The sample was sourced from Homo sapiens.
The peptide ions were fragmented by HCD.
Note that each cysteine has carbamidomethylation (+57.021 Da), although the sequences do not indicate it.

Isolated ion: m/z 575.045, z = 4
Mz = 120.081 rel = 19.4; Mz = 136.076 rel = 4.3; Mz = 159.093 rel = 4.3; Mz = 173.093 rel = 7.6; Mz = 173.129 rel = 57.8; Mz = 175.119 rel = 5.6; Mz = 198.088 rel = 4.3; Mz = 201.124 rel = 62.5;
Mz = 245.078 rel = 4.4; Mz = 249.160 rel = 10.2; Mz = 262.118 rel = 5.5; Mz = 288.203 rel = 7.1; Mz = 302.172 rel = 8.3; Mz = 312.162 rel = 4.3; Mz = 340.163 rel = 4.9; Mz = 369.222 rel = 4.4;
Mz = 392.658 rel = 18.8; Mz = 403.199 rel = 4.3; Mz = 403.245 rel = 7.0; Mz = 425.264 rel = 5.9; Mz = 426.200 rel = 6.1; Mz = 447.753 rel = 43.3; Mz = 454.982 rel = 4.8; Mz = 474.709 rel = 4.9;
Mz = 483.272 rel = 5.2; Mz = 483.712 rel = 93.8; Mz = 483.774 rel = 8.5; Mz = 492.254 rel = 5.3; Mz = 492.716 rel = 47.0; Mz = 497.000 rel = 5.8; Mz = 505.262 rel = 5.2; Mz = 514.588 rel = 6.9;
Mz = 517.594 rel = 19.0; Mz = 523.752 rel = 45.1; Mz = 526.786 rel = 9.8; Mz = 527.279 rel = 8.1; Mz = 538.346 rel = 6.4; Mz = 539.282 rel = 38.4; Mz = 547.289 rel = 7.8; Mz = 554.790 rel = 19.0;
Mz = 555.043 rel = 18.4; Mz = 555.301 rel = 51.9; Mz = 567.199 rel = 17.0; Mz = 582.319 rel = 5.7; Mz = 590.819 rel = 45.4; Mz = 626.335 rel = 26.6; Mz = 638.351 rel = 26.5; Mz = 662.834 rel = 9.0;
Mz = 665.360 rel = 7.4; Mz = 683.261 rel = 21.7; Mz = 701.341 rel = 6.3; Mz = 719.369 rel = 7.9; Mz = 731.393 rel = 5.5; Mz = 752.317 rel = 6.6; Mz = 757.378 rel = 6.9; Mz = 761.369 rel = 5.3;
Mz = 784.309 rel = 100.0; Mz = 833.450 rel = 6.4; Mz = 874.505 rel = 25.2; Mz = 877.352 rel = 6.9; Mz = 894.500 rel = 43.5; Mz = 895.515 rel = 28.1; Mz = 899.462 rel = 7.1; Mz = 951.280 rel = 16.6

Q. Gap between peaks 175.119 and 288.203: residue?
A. A difference of 113.084 is observed; it matches leucine or isoleucine (L/I), residue mass 113.084.

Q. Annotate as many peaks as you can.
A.
* 175.119 = y1
* 288.203 = y2
* 425.264 = y3
* 538.346 = y4
* 894.500 = y7
* 447.753 = y7 2+
* 483.272 = y8 2+
* 526.786 = y9 2+
* 555.301 = y10 2+
* 590.819 = y11 2+
* 626.335 = y12 2+
* 426.200 = b4
* 539.282 = b5
* 638.351 = b6
* 899.462 = b8
* 120.081 = immonium F

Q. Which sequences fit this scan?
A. PVDNIVFNM[Oxidation]AAGSAPMQLHLR (prob. 99%)

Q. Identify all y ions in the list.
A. y1, y2, y3, y4, y7, y8, y9, y10, y11 and y12.

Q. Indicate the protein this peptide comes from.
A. Apolipoprotein M (APOM, O95445), residues 65 to 85.

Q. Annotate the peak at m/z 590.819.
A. The ion y11 2+ gives the peak at m/z 590.819; it corresponds to the last 11 residues (AGSAPMQLHLR), charge 2+.

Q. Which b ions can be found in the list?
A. b4, b5, b6 and b8.